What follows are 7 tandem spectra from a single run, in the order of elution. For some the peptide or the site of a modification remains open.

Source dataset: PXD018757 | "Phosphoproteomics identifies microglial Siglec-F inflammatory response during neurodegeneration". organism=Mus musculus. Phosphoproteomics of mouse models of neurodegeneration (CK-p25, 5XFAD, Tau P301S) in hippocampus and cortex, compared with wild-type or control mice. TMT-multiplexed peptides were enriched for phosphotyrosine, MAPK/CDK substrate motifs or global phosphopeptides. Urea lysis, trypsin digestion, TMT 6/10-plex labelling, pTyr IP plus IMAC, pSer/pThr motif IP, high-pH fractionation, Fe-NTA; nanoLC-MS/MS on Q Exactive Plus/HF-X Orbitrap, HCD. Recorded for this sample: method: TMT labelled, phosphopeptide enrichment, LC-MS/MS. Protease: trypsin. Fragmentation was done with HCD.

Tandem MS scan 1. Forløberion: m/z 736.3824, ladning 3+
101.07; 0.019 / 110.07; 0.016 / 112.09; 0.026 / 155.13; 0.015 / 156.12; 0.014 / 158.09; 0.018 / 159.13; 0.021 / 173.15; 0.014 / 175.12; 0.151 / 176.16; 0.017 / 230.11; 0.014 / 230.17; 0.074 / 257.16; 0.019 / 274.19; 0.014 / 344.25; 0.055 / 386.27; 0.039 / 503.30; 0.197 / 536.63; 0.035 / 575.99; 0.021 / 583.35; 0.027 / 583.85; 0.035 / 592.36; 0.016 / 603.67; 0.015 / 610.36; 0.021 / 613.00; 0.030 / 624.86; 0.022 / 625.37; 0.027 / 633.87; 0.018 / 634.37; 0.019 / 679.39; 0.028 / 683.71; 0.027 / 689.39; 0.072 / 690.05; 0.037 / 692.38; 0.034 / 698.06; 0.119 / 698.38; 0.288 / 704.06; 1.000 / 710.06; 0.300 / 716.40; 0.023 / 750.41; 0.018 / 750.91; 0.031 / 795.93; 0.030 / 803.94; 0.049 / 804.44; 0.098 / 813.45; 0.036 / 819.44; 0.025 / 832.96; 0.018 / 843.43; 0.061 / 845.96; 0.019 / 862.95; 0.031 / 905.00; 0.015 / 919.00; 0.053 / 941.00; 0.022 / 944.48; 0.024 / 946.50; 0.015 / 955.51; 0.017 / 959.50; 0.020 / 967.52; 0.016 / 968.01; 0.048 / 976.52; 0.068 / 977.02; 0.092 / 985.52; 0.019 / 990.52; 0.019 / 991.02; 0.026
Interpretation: (tmt)-RSHS(ph)K(tmt)ETPGADTQVR
Estimated probability: 90%
Error: -0.3 ppm | Cleavages seen: 7 of 14 | Stretches of unproven order: S2-H3, S4-E6, P8-D11, T12-Q13
Fragment matches: 175.12 (y1 +R), 274.19 (y2 +V), 503.30 (y4 +TQ), 843.43 (y8), 944.48 (y9 +T), 386.27 (b1 +(tmt)-R), 610.36 (b3 +SH), 158.09 (y1-NH3), 257.16 (y2-NH3), 750.41 (y12-H3PO4²⁺), 592.36 (b3-H2O), 679.39 (b4-H3PO4), 583.35 (b6-H3PO4²⁺), 633.87 (b7-H3PO4²⁺), 803.94 (b11-H3PO4²⁺), 101.07 (imm. Q), 110.07 (imm. H), 112.09 (imm. R-NH3), 230.17 (whole tag), 583.85 (b6-H3PO4²⁺ isotope), 634.37 (b7-H3PO4²⁺ isotope), 750.91 (y12-H3PO4²⁺ isotope)

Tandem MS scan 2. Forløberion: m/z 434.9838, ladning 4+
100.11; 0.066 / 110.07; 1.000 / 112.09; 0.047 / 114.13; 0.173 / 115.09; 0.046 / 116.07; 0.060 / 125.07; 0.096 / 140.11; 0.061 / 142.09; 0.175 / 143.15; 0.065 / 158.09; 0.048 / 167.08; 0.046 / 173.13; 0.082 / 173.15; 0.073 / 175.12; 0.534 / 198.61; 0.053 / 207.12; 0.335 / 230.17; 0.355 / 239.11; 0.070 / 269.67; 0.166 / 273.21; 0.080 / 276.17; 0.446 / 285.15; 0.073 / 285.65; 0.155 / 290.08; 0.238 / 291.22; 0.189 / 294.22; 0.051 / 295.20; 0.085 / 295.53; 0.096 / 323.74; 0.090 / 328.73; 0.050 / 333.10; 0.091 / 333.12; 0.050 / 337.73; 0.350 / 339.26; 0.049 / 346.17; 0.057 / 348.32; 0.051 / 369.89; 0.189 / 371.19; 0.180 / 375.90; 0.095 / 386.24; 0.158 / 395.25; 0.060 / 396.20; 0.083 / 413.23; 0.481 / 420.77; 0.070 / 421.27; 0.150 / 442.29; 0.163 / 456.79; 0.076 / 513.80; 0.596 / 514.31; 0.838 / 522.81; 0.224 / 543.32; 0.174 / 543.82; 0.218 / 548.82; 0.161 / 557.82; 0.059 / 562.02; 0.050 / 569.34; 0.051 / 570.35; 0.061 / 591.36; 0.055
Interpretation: (tmt)-K(tmt)S(ph)PSADSIHTR
Estimated probability: 50%
Competing matches: (tmt)-K(tmt)SPS(ph)ADSIHTR (prob. 35%); (tmt)-K(tmt)SPSADS(ph)IHTR (prob. 10%)
The doubt is over which residue is modified.
Fragment matches (first sequence): 175.12 (y1 +R), 276.17 (y2 +T), 413.23 (y3 +H), 207.12 (y3²⁺), 294.22 (b1²⁺ +(tmt)-K(tmt)), 158.09 (y1-NH3), 396.20 (y3-NH3), 328.73 (b2-H3PO4²⁺), 420.77 (b4-H3PO4²⁺), 513.80 (b6-H3PO4²⁺), 110.07 (imm. H), 112.09 (imm. R-NH3), 230.17 (whole tag)

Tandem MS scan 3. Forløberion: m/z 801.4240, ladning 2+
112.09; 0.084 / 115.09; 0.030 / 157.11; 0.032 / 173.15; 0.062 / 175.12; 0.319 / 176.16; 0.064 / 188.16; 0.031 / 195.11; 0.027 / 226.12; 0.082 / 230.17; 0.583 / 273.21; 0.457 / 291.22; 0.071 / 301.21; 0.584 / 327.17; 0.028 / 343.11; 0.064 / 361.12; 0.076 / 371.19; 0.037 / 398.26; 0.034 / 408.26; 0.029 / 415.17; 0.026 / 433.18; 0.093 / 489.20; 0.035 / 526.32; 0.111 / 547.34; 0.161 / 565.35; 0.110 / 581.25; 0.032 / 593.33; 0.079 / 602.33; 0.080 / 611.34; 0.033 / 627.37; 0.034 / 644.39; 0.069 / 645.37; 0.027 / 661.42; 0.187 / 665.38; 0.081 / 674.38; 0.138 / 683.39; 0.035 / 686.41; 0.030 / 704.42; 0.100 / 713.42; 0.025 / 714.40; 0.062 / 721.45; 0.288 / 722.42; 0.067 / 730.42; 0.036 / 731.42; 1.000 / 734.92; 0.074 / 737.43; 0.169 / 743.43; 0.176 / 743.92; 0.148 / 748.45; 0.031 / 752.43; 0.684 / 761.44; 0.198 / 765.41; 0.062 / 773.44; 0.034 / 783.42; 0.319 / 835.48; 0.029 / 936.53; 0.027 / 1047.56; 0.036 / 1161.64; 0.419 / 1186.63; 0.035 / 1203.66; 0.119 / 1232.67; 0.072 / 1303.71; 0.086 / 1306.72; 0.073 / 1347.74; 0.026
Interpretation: (tmt)-APQTSS(ph)PPPVRR
Estimated probability: 98%
Error: +2.8 ppm | Cleavages seen: 7 of 11 | Stretches of unproven order: P7-R11
Fragment matches: 175.12 (y1 +R), 721.45 (y6), 301.21 (b1 +(tmt)-A), 398.26 (b2 +P), 526.32 (b3 +Q), 627.37 (b4 +T), 714.40 (b5 +S), 157.11 (y1-H2O), 704.42 (y6-NH3), 1203.66 (y11-H3PO4), 602.33 (y11-H3PO4²⁺), 783.42 (b6-H3PO4), 665.38 (b11-H3PO4²⁺), 273.21 (a1), 686.41 (a5), 752.43 (p-H3PO4²⁺), 327.17 (int PQT), 547.34 (int PPPVR), 112.09 (imm. R-NH3), 230.17 (whole tag)

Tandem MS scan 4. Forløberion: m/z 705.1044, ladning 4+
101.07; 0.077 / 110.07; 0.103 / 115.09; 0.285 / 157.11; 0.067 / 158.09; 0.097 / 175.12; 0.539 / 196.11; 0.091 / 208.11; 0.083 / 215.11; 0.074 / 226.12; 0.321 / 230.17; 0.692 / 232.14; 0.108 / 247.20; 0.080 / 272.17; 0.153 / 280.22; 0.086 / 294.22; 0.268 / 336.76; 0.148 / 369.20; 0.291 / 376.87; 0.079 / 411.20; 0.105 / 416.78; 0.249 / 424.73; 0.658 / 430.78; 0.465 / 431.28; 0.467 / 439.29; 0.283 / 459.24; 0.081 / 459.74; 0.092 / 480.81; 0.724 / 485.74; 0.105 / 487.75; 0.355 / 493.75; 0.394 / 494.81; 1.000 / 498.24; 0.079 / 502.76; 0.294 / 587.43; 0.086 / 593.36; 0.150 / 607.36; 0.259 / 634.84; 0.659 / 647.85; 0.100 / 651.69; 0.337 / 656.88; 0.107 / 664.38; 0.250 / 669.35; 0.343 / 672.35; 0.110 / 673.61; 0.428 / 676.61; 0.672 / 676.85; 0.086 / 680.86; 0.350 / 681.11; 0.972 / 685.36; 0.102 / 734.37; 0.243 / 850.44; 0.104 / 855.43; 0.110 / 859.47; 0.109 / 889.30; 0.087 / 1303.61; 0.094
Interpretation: (tmt)-K(tmt)LC(cam)QPQNATTDSS(ph)PPREHGR
Estimated probability: 95%
Error: +3.2 ppm | Cleavages seen: 10 of 19 | Stretches of unproven order: L2-C3, P5-Q6, A8-S13, P14-R16
Fragment matches: 175.12 (y1 +R), 232.14 (y2 +G), 369.20 (y3 +H), 498.24 (y4 +E), 424.73 (y7²⁺ +PPR), 587.43 (b1 +(tmt)-K(tmt)), 294.22 (b1²⁺), 430.78 (b3²⁺ +LC(cam)), 494.81 (b4²⁺ +Q), 607.36 (b6²⁺ +PQ), 664.38 (b7²⁺ +N), 157.11 (y1-H2O), 158.09 (y1-NH3), 215.11 (y2-NH3), 734.37 (y6-NH3), 459.24 (y8-H3PO4²⁺), 502.76 (y9-H3PO4²⁺), 411.20 (int PQNA), 101.07 (imm. Q), 110.07 (imm. H), 230.17 (whole tag), 431.28 (b3²⁺ isotope), 459.74 (y8-H3PO4²⁺ isotope)

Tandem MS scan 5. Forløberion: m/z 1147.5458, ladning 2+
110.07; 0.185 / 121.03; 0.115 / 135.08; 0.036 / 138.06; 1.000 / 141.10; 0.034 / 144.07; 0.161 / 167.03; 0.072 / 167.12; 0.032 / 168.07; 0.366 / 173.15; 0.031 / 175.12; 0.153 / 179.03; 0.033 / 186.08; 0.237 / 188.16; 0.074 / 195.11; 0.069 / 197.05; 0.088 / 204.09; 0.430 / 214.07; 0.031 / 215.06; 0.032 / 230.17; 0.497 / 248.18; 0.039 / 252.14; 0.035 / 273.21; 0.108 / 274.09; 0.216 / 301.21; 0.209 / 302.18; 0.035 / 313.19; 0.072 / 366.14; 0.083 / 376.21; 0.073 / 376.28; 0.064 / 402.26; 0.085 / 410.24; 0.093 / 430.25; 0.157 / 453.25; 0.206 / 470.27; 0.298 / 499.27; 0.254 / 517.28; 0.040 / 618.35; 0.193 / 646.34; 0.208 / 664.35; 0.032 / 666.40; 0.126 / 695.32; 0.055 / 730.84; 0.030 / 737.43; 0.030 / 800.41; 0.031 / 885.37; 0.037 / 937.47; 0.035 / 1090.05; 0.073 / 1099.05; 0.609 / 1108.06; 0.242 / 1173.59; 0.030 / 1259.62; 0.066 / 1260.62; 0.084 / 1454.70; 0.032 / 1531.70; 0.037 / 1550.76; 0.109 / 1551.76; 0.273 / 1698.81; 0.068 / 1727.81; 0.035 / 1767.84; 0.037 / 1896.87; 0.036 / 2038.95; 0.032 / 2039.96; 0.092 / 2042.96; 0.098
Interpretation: (tmt)-AES(ph)FPGHSC(cam)GFAAPVPPTR
Estimated probability: 99%
Error: +9.4 ppm | Cleavages seen: 8 of 18 | Stretches of unproven order: S3-F4, P5-H7, S8-A12, P14-V15, P16-T18
Fragment matches: 175.12 (y1 +R), 470.27 (y4 +PPT), 666.40 (y6 +PV), 737.43 (y7 +A), 1259.62 (y12), 1550.76 (y15 +PGH), 301.21 (b1 +(tmt)-A), 430.25 (b2 +E), 453.25 (y4-NH3), 499.27 (b3-H3PO4), 646.34 (b4-H3PO4), 800.41 (b6-H3PO4), 937.47 (b7-H3PO4), 273.21 (a1), 402.26 (a2), 110.07 (imm. H), 230.17 (whole tag), 1260.62 (y12 isotope)

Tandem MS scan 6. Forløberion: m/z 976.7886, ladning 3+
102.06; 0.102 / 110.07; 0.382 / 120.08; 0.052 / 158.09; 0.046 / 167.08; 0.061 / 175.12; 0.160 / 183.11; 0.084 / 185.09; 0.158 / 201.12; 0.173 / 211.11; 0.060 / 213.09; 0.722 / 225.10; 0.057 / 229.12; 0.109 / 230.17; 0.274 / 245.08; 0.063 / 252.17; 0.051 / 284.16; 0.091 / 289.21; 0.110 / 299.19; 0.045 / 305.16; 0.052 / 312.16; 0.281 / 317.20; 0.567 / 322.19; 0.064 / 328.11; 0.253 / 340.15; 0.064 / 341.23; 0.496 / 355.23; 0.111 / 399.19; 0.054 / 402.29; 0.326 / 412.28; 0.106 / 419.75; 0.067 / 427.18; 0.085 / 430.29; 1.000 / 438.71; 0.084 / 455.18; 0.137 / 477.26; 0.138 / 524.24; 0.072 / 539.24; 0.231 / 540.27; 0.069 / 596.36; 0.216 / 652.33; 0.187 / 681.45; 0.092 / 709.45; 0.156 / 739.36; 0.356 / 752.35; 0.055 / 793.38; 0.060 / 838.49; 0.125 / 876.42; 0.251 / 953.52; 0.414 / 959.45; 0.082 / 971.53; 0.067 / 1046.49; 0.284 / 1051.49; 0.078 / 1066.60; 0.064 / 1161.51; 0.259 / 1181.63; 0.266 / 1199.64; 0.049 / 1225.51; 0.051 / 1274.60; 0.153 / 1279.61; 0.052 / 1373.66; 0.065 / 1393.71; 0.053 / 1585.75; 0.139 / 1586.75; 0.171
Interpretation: (tmt)-SLPS(ph)LEDIDPDVLDSM(ox)HSLGC(cam)FR
Estimated probability: 99%
Error: +5.3 ppm | Cleavages seen: 11 of 22 | Stretches of unproven order: P3-D7, I8-D9, P10-L13, D14-M16, G20-C21
Fragment matches: 175.12 (y1 +R), 322.19 (y2 +F), 539.24 (y4 +GC(cam)), 652.33 (y5 +L), 739.36 (y6 +S), 876.42 (y7 +H), 438.71 (y7²⁺), 1225.51 (y10 +DSM(ox)), 317.20 (b1 +(tmt)-S), 430.29 (b2 +L), 1051.49 (b7), 1279.61 (b9 +ID), 158.09 (y1-NH3), 305.16 (y2-NH3), 959.45 (y8-CH4SO), 1046.49 (y9-CH4SO), 1161.51 (y10-CH4SO), 1274.60 (y11-CH4SO), 1373.66 (y12-CH4SO), 1585.75 (y14-CH4SO), 412.28 (b2-H2O), 596.36 (b4-H3PO4), 709.45 (b5-H3PO4), 838.49 (b6-H3PO4), 953.52 (b7-H3PO4), 1066.60 (b8-H3PO4), 1181.63 (b9-H3PO4), 1393.71 (b11-H3PO4), 289.21 (a1), 402.29 (a2), 183.11 (int SL-H2O), 185.09 (int DP-CO), 201.12 (int SL), 213.09 (int DP), 225.10 (int HS), 229.12 (int DI), 245.08 (int ED), 312.16 (int PDV), 328.11 (int DPD), 427.18 (int DPDV), 540.27 (int PDVLD), 102.06 (imm. E), 110.07 (imm. H), 120.08 (imm. F), 230.17 (whole tag), 1586.75 (y14-CH4SO isotope)

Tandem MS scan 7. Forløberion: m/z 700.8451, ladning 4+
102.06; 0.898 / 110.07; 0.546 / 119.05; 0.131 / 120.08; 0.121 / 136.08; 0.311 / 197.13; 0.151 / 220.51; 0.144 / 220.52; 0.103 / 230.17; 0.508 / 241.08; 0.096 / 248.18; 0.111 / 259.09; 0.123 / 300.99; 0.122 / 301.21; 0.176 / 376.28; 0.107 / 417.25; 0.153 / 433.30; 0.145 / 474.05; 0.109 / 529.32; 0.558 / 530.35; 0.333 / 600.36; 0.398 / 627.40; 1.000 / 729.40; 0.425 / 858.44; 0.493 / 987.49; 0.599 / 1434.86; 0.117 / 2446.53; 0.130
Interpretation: (tmt)-AVEAEEELTVAYGYDHS(ph)PPGK(tmt)
Estimated probability: 98%
Error: +3.7 ppm | Cleavages seen: 10 of 20 | Stretches of unproven order: V2-E3, L8-S17
Fragment matches: 376.28 (y1 +K(tmt)), 433.30 (y2 +G), 530.35 (y3 +P), 627.40 (y4 +P), 301.21 (b1 +(tmt)-A), 529.32 (b3 +VE), 600.36 (b4 +A), 729.40 (b5 +E), 858.44 (b6 +E), 987.49 (b7 +E), 417.25 (y6-H3PO4²⁺), 241.08 (int EE-H2O), 259.09 (int EE), 102.06 (imm. E), 110.07 (imm. H), 136.08 (imm. Y), 230.17 (whole tag)